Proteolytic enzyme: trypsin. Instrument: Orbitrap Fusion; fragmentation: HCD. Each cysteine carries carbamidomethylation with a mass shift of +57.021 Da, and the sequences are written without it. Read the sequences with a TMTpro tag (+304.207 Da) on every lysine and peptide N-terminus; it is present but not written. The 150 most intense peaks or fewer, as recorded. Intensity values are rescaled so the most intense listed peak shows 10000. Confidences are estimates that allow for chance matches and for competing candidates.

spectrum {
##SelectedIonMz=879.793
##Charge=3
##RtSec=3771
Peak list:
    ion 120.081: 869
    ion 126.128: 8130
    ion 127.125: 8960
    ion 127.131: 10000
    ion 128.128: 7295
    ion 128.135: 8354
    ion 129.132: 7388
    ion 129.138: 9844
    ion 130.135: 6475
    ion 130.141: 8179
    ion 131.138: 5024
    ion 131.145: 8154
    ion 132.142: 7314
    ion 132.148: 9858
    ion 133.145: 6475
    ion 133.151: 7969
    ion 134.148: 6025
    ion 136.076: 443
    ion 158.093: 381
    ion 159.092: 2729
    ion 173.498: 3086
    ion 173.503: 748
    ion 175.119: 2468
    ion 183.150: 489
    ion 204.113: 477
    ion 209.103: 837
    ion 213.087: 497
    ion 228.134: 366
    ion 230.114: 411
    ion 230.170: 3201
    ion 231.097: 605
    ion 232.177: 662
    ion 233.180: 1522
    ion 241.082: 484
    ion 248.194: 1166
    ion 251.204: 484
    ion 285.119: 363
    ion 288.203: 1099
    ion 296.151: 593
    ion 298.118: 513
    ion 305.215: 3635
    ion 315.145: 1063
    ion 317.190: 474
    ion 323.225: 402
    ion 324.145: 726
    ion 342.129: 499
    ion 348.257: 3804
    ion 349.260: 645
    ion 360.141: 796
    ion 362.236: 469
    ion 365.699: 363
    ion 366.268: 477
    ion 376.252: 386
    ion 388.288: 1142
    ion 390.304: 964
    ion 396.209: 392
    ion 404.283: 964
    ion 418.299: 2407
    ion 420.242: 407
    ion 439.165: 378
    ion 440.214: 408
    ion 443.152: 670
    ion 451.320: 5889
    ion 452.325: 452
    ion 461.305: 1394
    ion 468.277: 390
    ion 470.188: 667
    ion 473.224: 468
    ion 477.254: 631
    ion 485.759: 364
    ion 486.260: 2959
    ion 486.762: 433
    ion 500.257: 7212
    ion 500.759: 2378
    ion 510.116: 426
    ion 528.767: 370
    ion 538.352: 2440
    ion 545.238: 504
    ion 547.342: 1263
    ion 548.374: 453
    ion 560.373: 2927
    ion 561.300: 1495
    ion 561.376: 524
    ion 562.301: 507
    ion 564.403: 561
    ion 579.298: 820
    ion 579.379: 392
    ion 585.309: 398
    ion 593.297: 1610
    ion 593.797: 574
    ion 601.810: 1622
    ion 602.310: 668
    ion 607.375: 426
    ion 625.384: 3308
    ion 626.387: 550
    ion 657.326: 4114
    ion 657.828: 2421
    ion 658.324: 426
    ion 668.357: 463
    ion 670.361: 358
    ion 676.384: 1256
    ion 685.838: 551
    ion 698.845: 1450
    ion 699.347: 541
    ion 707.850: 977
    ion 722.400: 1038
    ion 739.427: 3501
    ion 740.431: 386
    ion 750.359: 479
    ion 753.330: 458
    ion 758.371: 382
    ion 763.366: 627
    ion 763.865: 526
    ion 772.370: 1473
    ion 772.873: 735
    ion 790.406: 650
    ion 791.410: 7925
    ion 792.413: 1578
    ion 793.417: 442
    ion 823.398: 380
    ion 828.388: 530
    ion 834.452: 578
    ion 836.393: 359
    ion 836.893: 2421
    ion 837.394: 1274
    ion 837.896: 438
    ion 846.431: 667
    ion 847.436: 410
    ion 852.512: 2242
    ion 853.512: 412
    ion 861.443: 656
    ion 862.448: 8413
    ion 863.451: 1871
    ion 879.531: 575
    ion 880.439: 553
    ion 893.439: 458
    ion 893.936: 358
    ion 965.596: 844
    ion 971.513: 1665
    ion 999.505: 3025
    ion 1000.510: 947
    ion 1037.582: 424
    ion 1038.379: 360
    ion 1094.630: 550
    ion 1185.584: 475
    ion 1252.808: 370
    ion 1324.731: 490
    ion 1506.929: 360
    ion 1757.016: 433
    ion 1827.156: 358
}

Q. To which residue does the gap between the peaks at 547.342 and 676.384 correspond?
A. They sit 129.042 apart, and that matches glutamate (E) (residue mass 129.043).

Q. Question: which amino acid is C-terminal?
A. K, lysine.

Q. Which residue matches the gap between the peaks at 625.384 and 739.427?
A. A difference of 114.043 is observed; it matches asparagine (N), residue mass 114.043.

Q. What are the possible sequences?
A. IEEDAHWQTEELLNSSK - 0.99

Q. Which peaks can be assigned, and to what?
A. 126.128 = reporter | 127.125 = reporter | 127.131 = reporter | 128.128 = reporter | 128.135 = reporter | 129.132 = reporter | 129.138 = reporter | 130.135 = reporter | 130.141 = reporter | 131.138 = reporter | 131.145 = reporter | 132.142 = reporter | 132.148 = reporter | 133.145 = reporter | 133.151 = reporter | 134.148 = reporter | 159.092 = immonium W | 209.103 = int. AH | 213.087 = int. TE-H2O | 228.134 = int. LN | 230.114 = int. QT | 231.097 = int. TE | 296.151 = int. HW-CO | 305.215 = intact tag | 315.145 = int. WQ | 324.145 = int. HW | 342.129 = int. TEE-H2O | 360.141 = int. TEE | 390.304 = a1+ | 418.299 = b1+ | 451.320 = y1+ | 452.325 = y1+ isotope | 473.224 = int. TEEL | 500.257 = b6++ | 500.759 = b6++ isotope | 538.352 = y2+ | 545.238 = int. WQTE | 547.342 = b2+ | 593.297 = b7++ | 593.797 = b7++ isotope | 607.375 = y3-H2O+ | 625.384 = y3+ | 626.387 = y3+ isotope | 657.326 = b8++ | 657.828 = b8++ isotope | 658.324 = b8++ 2nd isotope | 676.384 = b3+ | 698.845 = b9-H2O++ | 699.347 = b9-H2O++ isotope | 707.850 = b9++ | 722.400 = y4-NH3+ | 739.427 = y4+ | 740.431 = y4+ isotope | 763.366 = b10-H2O++ | 763.865 = b10-H2O++ isotope | 772.370 = b10++ | 772.873 = b10++ isotope | 791.410 = b4+ | 792.413 = b4+ isotope | 793.417 = b4+ 2nd isotope | 834.452 = a5+ | 836.893 = b11++ | 837.394 = b11++ isotope | 837.896 = b11++ 2nd isotope | 852.512 = y5+ | 853.512 = y5+ isotope | 862.448 = b5+ | 863.451 = b5+ isotope | 893.439 = b12++ | 893.936 = b12++ isotope | 965.596 = y6+ | 971.513 = a6+ | 999.505 = b6+ | 1000.510 = b6+ isotope | 1094.630 = y7+ | 1185.584 = b7+ | 1324.731 = y9+

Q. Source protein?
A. Leucine rich repeats and calponin homology domain containing 1 (Lrch1, F7FCE7), residues 408 to 424.